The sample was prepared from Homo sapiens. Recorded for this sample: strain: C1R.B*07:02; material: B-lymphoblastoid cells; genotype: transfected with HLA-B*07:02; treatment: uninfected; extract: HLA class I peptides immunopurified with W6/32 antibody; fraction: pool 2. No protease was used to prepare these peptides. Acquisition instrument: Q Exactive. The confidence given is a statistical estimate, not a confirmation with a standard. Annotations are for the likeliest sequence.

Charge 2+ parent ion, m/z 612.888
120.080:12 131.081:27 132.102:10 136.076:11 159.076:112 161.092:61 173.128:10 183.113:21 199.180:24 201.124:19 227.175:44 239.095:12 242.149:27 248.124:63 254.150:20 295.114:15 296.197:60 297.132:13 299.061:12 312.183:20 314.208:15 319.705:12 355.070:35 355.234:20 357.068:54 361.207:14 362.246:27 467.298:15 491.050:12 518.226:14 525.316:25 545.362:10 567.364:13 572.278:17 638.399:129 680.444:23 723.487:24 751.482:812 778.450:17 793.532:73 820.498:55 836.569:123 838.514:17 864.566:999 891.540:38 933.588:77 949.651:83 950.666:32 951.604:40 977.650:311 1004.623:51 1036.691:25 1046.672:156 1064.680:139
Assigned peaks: 161.092 is y(2), 248.124 is y(3), 361.207 is y(4), 525.316 is b(5), 638.399 is b(6), 319.705 is b(6)^2+, 751.482 is b(7), 864.566 is b(8), 977.650 is b(9), 1064.680 is b(10), 1046.672 is b(10)-H2O, 723.487 is a(7), 836.569 is a(8), 949.651 is a(9), 1036.691 is a(10), 131.081 is int SA-CO, 159.076 is int SA, 173.128 is int TV-CO, 183.113 is int TV-H2O, 199.180 is int LL-CO, 201.124 is int TV, 227.175 is int LL, 296.197 is int TVL-H2O, 314.208 is int TVL, 567.364 is int PRTVL, 680.444 is int PRTVLL
Putative peptide: APRTVLLLLSAA
Estimated probability: 0.99
Mods: none | Monoisotopic mass: 1223.7602 Da | Bonds covered: 6 of 11 | Species: Homo sapiens